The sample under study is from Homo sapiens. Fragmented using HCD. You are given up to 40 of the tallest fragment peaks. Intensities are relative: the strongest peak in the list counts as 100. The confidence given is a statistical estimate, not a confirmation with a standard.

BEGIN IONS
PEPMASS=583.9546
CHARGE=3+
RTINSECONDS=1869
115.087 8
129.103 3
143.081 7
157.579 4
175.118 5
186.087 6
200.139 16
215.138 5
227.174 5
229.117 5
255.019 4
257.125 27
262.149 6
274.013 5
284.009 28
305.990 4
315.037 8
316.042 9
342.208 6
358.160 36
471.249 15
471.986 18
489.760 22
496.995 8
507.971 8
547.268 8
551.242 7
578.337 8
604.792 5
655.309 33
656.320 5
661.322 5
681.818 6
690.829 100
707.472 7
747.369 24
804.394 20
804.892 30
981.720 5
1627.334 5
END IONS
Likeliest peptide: AANIATDDERDKFAGR [0.99]
Calculated monoisotopic mass: 1748.8442 Da | Mass error: -1.3 ppm | Share of listed intensity explained: 58% | Taxon: Homo sapiens
Interpreted peaks: 115.087 = a2; 143.081 = b2; 175.118 = y1; 186.087 = AN internal; 257.125 = b3; 489.760 = y8++; 547.268 = y9++; 578.337 = y5; 604.792 = y10++; 655.309 = y11++; 681.818 = y12-H2O++; 690.829 = y12++; 747.369 = y13++; 804.394 = y14++; 804.892 = y14++ M+1